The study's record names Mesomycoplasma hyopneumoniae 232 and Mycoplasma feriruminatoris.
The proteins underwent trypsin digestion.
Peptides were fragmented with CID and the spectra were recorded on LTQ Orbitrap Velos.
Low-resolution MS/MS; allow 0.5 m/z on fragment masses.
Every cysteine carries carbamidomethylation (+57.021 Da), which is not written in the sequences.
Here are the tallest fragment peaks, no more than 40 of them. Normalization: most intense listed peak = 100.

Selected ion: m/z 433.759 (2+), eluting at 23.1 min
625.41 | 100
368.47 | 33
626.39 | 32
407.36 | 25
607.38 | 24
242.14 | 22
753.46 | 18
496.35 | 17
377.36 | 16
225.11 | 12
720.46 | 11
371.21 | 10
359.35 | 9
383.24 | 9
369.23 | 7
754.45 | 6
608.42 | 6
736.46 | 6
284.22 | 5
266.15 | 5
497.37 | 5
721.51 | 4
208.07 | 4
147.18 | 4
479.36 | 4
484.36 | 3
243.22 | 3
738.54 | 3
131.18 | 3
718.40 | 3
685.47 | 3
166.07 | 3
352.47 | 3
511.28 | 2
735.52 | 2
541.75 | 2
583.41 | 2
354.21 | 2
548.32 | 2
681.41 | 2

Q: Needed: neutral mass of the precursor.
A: From (m/z − 1.00728) × 2 we get 865.503 Da.

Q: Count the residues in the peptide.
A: 7 residues in total.

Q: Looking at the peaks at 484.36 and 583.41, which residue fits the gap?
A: The gap comes to 99.05. The residue that fits is valine (V), residue mass 99.07.

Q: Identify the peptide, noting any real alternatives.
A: IQEIVHK (confidence 99%)

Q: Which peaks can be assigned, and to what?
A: y5 (625.41); y6-H2O^2 (368.47); y5 isotope (626.39); y5-H2O (607.38); b2 (242.14); y6 (753.46); y4 (496.35); y6^2 (377.36); b2-NH3 (225.11); b6 (720.46); b3 (371.21); y3 (383.24); y6 isotope (754.45); y6-NH3 (736.46); y2 (284.22); y2-H2O (266.15); y4 isotope (497.37); b6 isotope (721.51); y1 (147.18); y4-NH3 (479.36); b4 (484.36); y6-H2O (735.52); b5 (583.41); b3-NH3 (354.21)

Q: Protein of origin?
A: P146 adhesin like-protein, p97 paralog (p146, Q5ZZM3, Mesomycoplasma hyopneumoniae), residues 1193 to 1199.

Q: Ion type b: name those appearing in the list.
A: b2, b3, b4, b5 and b6.

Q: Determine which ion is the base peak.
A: m/z 625.41 = y5; the last 5 residues (EIVHK), charge 1+.